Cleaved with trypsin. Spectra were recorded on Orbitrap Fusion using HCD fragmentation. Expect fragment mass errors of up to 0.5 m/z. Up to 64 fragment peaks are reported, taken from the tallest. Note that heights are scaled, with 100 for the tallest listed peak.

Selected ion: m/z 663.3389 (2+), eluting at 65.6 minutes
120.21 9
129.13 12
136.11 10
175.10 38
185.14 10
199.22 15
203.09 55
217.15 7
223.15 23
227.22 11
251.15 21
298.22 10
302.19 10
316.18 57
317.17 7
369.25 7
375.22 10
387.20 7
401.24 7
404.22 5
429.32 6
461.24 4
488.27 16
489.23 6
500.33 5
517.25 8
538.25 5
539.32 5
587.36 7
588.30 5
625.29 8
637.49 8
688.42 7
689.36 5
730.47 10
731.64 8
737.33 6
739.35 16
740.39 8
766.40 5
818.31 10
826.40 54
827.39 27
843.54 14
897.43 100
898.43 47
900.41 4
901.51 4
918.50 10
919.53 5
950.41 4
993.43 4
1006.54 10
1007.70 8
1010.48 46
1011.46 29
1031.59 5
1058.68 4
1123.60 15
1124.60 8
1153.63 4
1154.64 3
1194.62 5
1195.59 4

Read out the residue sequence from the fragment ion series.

Precursor m/z 663.3389 at 2+ works out to 1324.663 Da neutral mass.

y fragments, read from the C-terminus, starting with one water and one proton (19.018):
y? 538.25: +519.23 = unidentified residues
y? 625.29: +87.04 = S
y? 739.35: +114.06 = N
y? 826.40: +87.05 = S
y? 897.43: +71.03 = A
y? 1010.48: +113.05 = L/I
y? 1123.60: +113.12 = L/I
y? 1194.62: +71.02 = A
Intact peptide (MH+) less the final y ion: 131.05 = M

b ladder (N-terminus first), start = proton (1.007):
b2 203.09: +202.08 = a mass that would fit A + M, or C + V, or D + S, or T + T
b3 316.18: +113.09 = L/I
b4 429.32: +113.14 = L/I
b5 500.33: +71.01 = A
b6 587.36: +87.03 = S

These singly charged ions give only part of the sequence: MALLASNS{519.23}. Mass does not tell L from I, so L stands for either.

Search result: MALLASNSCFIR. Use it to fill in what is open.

519.23: CFIR, 519.263 by calculation
Peptide mass: 1324.663 Da (calculated).

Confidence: 99%
Peaks accounted for: {"120.21": "imm(F)", "175.10": "y1 or a2", "185.14": "b2-H2O", "203.09": "b2", "298.22": "b3-H2O", "316.18": "b3", "401.24": "a4", "429.32": "b4", "500.33": "b5", "538.25": "y4", "587.36": "b6", "625.29": "y5", "739.35": "y6", "740.39": "y6 isotope", "826.40": "y7", "827.39": "y7 isotope", "897.43": "y8", "898.43": "y8 isotope", "993.43": "y9-NH3", "1010.48": "y9", "1011.46": "y9 isotope", "1123.60": "y10", "1124.60": "y10 isotope", "1194.62": "y11", "1195.59": "y11 isotope"}